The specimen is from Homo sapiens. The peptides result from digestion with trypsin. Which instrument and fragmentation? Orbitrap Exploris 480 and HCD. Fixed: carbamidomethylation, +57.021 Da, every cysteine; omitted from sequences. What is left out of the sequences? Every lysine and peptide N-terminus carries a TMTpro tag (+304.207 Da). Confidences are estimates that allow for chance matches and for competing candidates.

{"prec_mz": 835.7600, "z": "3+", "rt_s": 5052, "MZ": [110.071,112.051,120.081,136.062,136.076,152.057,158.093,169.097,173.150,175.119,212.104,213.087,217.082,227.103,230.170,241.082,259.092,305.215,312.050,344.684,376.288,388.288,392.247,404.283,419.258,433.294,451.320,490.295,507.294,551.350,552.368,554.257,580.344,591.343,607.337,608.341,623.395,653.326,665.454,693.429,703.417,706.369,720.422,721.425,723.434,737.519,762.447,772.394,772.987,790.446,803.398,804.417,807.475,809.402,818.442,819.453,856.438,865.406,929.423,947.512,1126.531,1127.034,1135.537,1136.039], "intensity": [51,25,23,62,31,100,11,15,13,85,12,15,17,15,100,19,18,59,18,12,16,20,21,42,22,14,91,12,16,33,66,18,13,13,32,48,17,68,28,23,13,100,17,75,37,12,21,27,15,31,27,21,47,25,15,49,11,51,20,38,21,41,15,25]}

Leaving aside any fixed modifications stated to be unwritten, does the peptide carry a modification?
No reportable modification.

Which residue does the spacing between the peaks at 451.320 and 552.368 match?
It works out to 101.048, which fits threonine (T) (residue mass 101.048).

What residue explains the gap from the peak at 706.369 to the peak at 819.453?
The distance between the peaks is 113.084, which fits the residue mass of leucine or isoleucine (L/I), 113.084.

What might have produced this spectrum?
{"NATDLQNSSMSEEELTK": 0.99}

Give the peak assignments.
* 451.32 = y1
* 552.37 = y2
* 665.45 = y3
* 419.26 = b1
* 490.30 = b2
* 591.34 = b3
* 706.37 = b4
* 819.45 = b5
* 947.51 = b6
* 305.22 = tag ion

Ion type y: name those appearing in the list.
y1, y2 and y3.

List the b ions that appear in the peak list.
b1, b2, b3, b4, b5 and b6.

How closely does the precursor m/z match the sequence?
Theory gives m/z 835.7593; the error is then +0.8 ppm.

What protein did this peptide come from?
Peroxisomal biogenesis factor 19 (PEX19, P40855), residues 139 to 155.